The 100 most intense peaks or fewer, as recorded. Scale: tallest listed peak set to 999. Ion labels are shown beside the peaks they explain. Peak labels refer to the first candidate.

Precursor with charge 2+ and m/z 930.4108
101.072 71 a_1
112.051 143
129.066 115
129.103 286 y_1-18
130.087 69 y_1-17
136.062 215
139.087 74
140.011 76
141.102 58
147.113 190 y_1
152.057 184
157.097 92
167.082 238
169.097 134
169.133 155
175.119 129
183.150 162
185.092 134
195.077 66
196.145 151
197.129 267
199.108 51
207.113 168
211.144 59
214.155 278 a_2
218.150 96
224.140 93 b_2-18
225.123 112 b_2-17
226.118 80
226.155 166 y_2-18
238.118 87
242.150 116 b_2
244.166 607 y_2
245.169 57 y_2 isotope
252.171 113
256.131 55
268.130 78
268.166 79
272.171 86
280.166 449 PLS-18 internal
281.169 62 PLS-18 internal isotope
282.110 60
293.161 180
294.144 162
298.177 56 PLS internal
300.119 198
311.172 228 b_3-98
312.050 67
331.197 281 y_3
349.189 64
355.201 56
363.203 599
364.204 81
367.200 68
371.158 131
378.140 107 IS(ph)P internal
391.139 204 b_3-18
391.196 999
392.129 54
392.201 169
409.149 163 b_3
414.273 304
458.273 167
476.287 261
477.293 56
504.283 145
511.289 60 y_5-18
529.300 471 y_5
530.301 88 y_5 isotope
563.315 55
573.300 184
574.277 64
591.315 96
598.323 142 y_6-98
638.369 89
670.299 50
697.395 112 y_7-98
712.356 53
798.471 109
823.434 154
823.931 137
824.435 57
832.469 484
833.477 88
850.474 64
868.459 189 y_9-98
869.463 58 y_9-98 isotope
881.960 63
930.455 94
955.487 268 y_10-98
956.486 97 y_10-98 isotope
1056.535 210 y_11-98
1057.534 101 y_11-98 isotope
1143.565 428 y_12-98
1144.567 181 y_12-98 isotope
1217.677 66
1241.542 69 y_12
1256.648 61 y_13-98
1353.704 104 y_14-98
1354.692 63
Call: QIS(ph)PLSTSGNVS(ph)PTSPK
ID confidence: 99%
Modifications: phosphorylation on S3 and phosphorylation on S12 | Elemental formula: C72H124N20O33P2 | Monoisotopic mass: 1858.8115 Da | Error: -2.4 ppm | Share of listed intensity explained: 41% | Backbone bonds with an ion: 7 of 16 | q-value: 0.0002 | From protein: FYVE-type domain-containing protein (NCU08974, Q7S2Z5) | Observed mass: 1858.807 Da

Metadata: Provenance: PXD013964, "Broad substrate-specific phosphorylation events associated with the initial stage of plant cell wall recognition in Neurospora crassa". The sample originates from Neurospora crassa. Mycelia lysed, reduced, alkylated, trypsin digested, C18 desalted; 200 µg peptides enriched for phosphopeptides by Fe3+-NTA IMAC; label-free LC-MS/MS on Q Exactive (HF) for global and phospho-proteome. Recorded for this sample: strain: FGSC 2489; genotype: wild type; medium: Vogel's salts, pre-grown on 2% sucrose; treatment: D-galacturonic acid + L-rhamnose; dose: 1 mM each; time: 2 minute; extract: IMAC phosphopeptide enrichment. The peptides come from proteins digested with trypsin.